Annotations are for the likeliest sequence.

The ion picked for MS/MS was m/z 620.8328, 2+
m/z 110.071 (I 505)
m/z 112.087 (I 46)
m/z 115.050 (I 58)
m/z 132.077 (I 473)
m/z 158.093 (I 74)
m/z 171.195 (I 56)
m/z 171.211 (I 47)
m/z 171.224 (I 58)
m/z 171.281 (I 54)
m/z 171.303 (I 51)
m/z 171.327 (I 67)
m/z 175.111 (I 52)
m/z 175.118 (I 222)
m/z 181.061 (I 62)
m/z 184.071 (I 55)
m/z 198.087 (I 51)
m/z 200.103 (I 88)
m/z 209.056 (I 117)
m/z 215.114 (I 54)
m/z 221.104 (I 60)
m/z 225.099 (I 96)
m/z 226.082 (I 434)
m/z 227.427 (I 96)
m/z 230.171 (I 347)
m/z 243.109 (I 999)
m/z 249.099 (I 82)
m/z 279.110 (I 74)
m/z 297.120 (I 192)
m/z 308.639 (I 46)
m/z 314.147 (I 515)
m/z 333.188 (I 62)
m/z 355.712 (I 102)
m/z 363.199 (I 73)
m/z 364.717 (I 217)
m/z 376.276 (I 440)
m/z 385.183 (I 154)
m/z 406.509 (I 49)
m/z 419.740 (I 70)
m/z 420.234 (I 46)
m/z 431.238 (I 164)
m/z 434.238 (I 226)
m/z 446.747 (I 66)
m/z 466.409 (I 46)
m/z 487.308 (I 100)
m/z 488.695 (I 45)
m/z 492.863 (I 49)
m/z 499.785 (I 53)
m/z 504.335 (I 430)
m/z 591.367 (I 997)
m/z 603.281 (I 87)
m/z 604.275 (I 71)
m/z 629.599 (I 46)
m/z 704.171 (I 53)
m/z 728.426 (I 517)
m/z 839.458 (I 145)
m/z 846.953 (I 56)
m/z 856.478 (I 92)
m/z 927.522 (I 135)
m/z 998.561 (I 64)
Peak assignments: 376.28 = y1 +K[TMT6plex] | 504.34 = y2 +Q | 591.37 = y3 +S | 728.43 = y4 +H | 364.72 = y4^2 | 856.48 = y5 +Q | 927.52 = y6 +A | 998.56 = y7 +A | 499.79 = y7^2 | 243.11 = b2 +NQ | 314.15 = b3 +A | 385.18 = b4 +A | 487.31 = y2-17 | 355.71 = y4-18^2 | 839.46 = y5-17 | 419.74 = y5-18^2 | 420.23 = y5-17^2 | 225.10 = b2-18 | 226.08 = b2-17 | 297.12 = b3-17 | 215.11 = a2 | 200.10 = internal QA | 110.07 = Imm-H | 230.17 = cleaved tag
Peptide matches:
  NQAAQHSQK[TMT6plex] (99%)
PTMs: a TMT 6/10/11-plex tag on K9; Precursor mass error: -1.0 ppm; Explained intensity: 69%; Bond coverage: 7 of 8; Neutral mass: 1239.651 Da; Residues whose order the peaks leave open: N1-Q2

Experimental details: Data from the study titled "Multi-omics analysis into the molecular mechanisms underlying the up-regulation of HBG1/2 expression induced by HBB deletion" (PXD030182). Sample from Homo sapiens. Sample details: strain: HUDEP2; material: cells; mixed conditions: wild type and HBB knockout. Cleaved with trypsin. Instrument: LTQ Orbitrap, HCD.